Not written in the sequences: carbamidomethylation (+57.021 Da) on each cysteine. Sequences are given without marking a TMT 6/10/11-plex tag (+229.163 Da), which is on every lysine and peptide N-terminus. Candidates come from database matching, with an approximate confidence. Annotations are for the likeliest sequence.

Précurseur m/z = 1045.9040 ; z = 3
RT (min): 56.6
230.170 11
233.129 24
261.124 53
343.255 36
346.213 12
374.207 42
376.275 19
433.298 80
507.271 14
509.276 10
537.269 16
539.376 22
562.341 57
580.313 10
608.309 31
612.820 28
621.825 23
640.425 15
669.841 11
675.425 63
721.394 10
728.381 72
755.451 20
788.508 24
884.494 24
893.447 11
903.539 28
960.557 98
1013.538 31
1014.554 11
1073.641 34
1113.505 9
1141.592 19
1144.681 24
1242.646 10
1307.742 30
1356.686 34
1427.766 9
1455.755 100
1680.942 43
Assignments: 230.17 -> whole tag; 233.13 -> int. PY-CO; 261.12 -> int. PY; 343.26 -> b1; 374.21 -> int. PYI; 376.28 -> y1; 433.30 -> y2; 537.27 -> int. PYIY; 539.38 -> b3; 562.34 -> y3; 608.31 -> int. PYIYA; 640.43 -> b4; 675.43 -> y4; 721.39 -> int. PYIYAI; 755.45 -> b5; 788.51 -> y5; 884.49 -> b6; 903.54 -> y6; 960.56 -> y7; 1013.54 -> b7; 1073.64 -> y8; 1141.59 -> b8; 1144.68 -> y9; 1242.65 -> b9; 1307.74 -> y10; 1356.69 -> b10; 1427.77 -> a11; 1455.76 -> b11; 1680.94 -> y13
Sequences that fit:
  IPVTDEEQTNVPYIYAIGDILEGK - very high
Mods: only the fixed ones; Formula: C137[13C]8H229N29[15N]2O45; Monoisotopic mass: 3134.6793 Da; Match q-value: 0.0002; Source protein: Thioredoxin reductase 1, cytoplasmic (Txnrd1, O89049); Location: 316-339; Measured neutral mass: 3134.690 Da; Stretches of unproven order: P2-V3, P12-I14

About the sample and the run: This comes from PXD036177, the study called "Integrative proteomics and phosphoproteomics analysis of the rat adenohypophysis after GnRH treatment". The sample material stems from Rattus norvegicus. Recorded for this sample: material: adenohypophysis; multiplexed conditions: negative control and GnRH (gonadorelin) treated. The sample was digested using trypsin. Data were collected with HCD fragmentation on Q Exactive HF.